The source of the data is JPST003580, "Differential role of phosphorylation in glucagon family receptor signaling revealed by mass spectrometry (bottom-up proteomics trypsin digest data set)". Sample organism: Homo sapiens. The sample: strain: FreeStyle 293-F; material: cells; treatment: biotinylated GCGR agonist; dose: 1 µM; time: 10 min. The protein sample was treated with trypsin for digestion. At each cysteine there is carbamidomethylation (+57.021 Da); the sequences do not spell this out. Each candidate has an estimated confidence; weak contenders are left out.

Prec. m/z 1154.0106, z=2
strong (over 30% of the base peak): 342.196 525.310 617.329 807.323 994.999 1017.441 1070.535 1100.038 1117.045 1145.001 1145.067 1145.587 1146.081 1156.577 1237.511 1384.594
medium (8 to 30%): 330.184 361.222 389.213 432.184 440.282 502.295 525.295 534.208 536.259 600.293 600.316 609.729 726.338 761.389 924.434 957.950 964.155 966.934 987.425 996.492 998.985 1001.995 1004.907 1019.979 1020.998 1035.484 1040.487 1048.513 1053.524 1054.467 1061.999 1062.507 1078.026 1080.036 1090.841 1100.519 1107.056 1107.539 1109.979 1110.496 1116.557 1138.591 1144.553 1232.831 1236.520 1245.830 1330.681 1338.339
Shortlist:
1. QFLLDSGYFSDNILCHFCA	60%
2. something unlisted	40%
Neutral mass: 2306.007 Da
Interpreted peaks: 534.208 y4, 807.323 y6, 1236.520 y10, 389.213 b3, 502.295 b4, 617.329 b5, 761.389 b7, 924.434 b8, 1017.441 y8-17, 600.293 b5-17, 1053.524 b9-18, 1054.467 b9-17, 361.222 a3, 1145.001 precursor-18(2+)